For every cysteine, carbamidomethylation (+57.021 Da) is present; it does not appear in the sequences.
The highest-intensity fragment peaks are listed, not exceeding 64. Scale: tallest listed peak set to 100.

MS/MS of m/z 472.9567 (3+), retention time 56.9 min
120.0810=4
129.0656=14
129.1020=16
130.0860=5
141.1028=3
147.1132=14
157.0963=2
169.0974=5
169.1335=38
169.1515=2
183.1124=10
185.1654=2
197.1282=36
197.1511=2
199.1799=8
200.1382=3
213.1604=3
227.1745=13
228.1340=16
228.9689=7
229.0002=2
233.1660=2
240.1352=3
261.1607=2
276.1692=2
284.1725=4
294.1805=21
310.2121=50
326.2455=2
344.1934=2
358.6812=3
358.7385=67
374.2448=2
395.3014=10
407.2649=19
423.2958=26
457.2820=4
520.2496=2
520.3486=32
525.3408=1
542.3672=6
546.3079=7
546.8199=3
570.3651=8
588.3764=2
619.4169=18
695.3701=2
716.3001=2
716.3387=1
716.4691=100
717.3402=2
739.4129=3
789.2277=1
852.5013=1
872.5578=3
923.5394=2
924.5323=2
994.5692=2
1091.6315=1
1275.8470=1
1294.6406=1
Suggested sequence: ILVPAALENVIHK, very likely
Modifications: none
Calculated mass: 1415.8500 Da
Matched intensity: 18%
Backbone bonds with an ion: 8 of 12
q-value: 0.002
Observed mass: 1415.848 Da
Order not fixed by the main ion series: E8-I11
Annotation: 129.1020 y1-H2O, 130.0860 y1-NH3, 147.1132 y1, 199.1799 a2, 227.1745 b2, 284.1725 y2, 326.2455 b3, 395.3014 a4, 423.2958 b4, 546.3079 y10^2, 739.4129 y6, 852.5013 y7, 923.5394 y8, 994.5692 y9, 1091.6315 y10

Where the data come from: The sample: organism: Metallosphaera javensis; material: whole cells; treatment: none (host monoculture). Cleaved with trypsin. Spectra from Orbitrap Exploris 480, fragmentation method HCD.